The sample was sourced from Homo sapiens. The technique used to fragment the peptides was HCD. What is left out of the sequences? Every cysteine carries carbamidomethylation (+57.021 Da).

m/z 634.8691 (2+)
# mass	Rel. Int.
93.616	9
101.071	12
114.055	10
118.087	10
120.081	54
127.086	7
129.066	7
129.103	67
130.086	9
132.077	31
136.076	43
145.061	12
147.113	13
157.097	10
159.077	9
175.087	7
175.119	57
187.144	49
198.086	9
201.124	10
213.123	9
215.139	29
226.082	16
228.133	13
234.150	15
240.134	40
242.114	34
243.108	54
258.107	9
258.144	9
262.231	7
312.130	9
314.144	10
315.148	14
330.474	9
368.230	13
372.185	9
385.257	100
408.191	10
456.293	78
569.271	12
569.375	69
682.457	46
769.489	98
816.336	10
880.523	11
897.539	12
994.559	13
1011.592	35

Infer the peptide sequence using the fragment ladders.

The 2+ precursor ion, m/z 634.8691, has neutral mass 1267.724 Da.

y series, C-terminal residue first, counted from water plus a proton (19.018):
y1 175.119: +156.101 = R
y3 385.257: +210.138 = a gap consistent with L/I + P
y4 456.293: +71.036 = A
y5 569.375: +113.082 = L/I
y6 682.457: +113.082 = L/I
y7 769.489: +87.032 = S
y8 897.539: +128.050 = Q
y9 1011.592: +114.053 = N
Subtract the last y ion from the whole peptide (MH+): 257.14 = a gap consistent with E + K, or R + T

Start at 1.007 (a proton) and follow the b series from the N-terminus:
b ion 145.061: +144.054 = a gap consistent with G + S
b ion 258.144: +113.083 = L/I
b ion 372.185: +114.041 = N

Result: [144.054 Da]LNQSLLA[210.138 Da]R, incomplete where a mass is shown. Any L could be I.

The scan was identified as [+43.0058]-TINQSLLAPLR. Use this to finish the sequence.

144.054 = [+43.0058]-T (calculated 144.053)
210.138 = PL (calculated 210.137)
Total: 1267.725 Da calculated, 1267.724 Da from the precursor.

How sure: 99%
Fragment annotation: 385.257 y3, 769.489 y7, 456.293 y4, 569.375 y5, 175.119 y1, 243.108 NQ internal, 682.457 y6, 240.134 b2-H2O, 1011.592 y9, 368.230 y3-NH3, 228.133 IN internal, 994.559 y9-NH3, 569.271 b5-H2O, 101.071 imm(Q), 897.539 y8, 145.061 b1, 880.523 y8-NH3, 201.124 SL internal, 372.185 b3, 258.144 b2